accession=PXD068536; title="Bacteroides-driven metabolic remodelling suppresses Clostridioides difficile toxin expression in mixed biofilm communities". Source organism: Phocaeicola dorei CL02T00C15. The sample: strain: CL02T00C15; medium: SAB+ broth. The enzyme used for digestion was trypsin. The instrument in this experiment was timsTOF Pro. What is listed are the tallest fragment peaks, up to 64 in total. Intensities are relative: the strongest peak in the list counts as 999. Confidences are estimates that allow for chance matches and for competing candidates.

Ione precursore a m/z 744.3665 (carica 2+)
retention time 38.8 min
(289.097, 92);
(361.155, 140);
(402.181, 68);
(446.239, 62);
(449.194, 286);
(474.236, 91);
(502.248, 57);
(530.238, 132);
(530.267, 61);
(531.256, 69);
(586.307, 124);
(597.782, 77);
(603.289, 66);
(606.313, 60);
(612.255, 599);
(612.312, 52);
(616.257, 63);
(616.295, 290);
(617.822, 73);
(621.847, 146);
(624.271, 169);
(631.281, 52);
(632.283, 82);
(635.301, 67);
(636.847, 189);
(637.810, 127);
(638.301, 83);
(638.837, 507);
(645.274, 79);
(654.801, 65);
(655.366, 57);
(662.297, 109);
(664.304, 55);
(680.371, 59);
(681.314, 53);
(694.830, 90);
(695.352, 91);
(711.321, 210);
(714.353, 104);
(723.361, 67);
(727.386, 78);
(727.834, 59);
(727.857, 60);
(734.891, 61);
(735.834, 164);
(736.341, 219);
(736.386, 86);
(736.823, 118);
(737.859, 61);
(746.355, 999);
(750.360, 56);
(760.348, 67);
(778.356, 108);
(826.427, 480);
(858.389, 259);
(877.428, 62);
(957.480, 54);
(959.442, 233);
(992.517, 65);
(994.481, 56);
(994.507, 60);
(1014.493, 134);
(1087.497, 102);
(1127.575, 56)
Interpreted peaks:
b3 361.155
a4 446.239
b4 474.236
b5 531.256
y5 616.295
y11^2+ 637.810
b6-17 645.274
b6 662.297
y12^2+ 694.830
b7-64 695.352
y7 826.427
y8 957.480
y9 1014.493
y10 1127.575
Ranking:
  VNM[Oxidation]LGMPLPNEEK: very strong
Modified residues: oxidation on M3 | Monoisotopic mass: 1486.7160 Da | Intensity explained: 22% | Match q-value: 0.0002 | Protein match: Trigger factor (tig, A0A5C6KD54) | Taxon: Phocaeicola dorei | Residues the ladder does not order: P7-L8, P9-K13